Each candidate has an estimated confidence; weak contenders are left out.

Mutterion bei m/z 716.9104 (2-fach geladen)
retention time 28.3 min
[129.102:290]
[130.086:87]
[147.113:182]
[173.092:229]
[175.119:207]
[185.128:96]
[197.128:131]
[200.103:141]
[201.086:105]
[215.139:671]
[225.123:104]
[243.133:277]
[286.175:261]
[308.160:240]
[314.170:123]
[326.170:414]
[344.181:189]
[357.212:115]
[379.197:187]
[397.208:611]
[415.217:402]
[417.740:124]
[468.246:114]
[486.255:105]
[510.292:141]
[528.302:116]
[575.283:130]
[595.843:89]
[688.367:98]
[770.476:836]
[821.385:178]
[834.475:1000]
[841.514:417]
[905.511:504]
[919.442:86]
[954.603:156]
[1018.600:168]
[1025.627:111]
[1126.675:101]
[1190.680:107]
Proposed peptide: TELALAKNYPGKK
Reliability: 65%
Competing matches: TLEALAKNYPGKK 25%
Two adjacent residues could be the other way round.
Interpreted peaks (best match): y1-H2O = 129.10; y1-NH3 = 130.09; y1 = 147.11; internal LA = 185.13; internal EL-CO = 215.14; internal EL-H2O = 225.12; internal EL = 243.13; internal ELA = 314.17; b3-H2O = 326.17; b3 = 344.18; b4-H2O = 397.21; b4 = 415.22; y7++ = 417.74; b5-H2O = 510.29; b5 = 528.30; y7 = 834.48; y8 = 905.51; y9 = 1018.60

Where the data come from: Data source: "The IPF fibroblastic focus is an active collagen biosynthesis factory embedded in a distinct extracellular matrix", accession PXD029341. Organism of origin: Homo sapiens. Sample conditions: material: lung tissue, laser capture microdissected; clinical group: non-fibrotic control. Peptides were generated by digestion with trypsin. Acquisition: HCD on Q Exactive HF.